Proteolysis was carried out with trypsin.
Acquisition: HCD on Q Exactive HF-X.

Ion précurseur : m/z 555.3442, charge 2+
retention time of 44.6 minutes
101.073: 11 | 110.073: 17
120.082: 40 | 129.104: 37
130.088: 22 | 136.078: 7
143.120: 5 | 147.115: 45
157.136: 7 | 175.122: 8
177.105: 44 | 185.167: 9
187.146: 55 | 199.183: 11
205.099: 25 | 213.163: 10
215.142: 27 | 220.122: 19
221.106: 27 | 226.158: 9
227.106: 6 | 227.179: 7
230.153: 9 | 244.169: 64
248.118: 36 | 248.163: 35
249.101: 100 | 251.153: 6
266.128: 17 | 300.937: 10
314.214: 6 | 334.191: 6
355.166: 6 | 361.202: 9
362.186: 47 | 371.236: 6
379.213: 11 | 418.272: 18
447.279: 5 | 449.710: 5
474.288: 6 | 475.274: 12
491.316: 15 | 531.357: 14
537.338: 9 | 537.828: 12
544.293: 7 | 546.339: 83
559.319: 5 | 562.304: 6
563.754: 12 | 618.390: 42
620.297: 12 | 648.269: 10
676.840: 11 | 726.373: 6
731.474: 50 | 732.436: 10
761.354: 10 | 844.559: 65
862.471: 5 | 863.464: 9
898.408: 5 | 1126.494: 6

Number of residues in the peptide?
Residue count: 10.

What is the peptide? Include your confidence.
QHLLSLGLTK
Conf.: very strong, 99%

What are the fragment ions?
- 249.101: b(2)-17
- 546.339: precursor-18(2+)
- 844.559: y(8)
- 731.474: y(7)
- 362.186: b(3)-17
- 147.115: y(1)
- 618.390: y(6)
- 129.104: y(1)-18
- 248.118: b(2)-18
- 248.163: y(2)
- 130.088: y(1)-17
- 418.272: y(4)
- 110.073: imm. H
- 266.128: b(2)
- 491.316: y(9)(2+)
- 531.357: y(5)
- 475.274: b(4)-17
- 101.073: a(1)
- 199.183: LL-28 internal
- 379.213: b(3)
- 361.202: b(3)-18
- 230.153: y(2)-18
- 227.179: LL internal
- 251.153: HL internal
- 562.304: b(5)-17
- 474.288: b(4)-18
- 371.236: LSLG internal
Probably mixed in: TLVLIGNGHIDENDR, 3+, precursor 555.96. Ions: y(1) 175.122, b(2) 215.142, b(3) 314.214, y(5) 648.269, y(6) 761.354, y(7) 898.408, y(10) 1126.494